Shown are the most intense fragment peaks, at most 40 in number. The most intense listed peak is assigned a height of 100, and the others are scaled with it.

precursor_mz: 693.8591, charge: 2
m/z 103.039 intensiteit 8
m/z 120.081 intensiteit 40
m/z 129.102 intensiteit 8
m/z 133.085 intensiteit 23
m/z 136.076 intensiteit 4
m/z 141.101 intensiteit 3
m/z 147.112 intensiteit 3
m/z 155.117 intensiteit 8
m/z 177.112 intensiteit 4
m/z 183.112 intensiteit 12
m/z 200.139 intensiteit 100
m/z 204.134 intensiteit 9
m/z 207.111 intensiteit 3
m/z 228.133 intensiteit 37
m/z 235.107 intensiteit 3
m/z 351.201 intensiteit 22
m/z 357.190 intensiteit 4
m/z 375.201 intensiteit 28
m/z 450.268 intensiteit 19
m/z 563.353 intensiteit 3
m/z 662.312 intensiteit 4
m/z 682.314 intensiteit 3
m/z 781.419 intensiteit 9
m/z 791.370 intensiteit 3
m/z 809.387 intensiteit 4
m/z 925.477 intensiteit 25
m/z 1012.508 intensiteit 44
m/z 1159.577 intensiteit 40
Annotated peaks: 147.112 y1+; 204.134 y2+; 351.201 y3+; 450.268 y4+; 563.353 y5+; 781.419 y7+; 925.477 y9+; 1012.508 y10+; 1159.577 y11+; 228.133 b2+; 375.201 b3+; 129.102 y1-H2O+; 357.190 b3-H2O+; 200.139 a2+; 207.111 internal FS-CO; 235.107 internal FS; 120.081 immonium F
Peptide call: NLFSGSSMLVFGK [firm]
Mods: none
From protein: Inter-alpha-trypsin inhibitor heavy chain H4-like (NEZAVI_LOCUS9453, A0A9P0HD59)
Taxon: Nezara viridula
Residues whose order the peaks leave open: N1-L2, G5-S6, S7-M8

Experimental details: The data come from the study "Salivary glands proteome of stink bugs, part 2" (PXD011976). The biological material was derived from Nezara viridula. Experimental condition: material: salivary glands; sex and stage: mature female; extract: soluble protein extract, trypsin digest. Proteins were digested with trypsin. Instrument: Q Exactive Plus.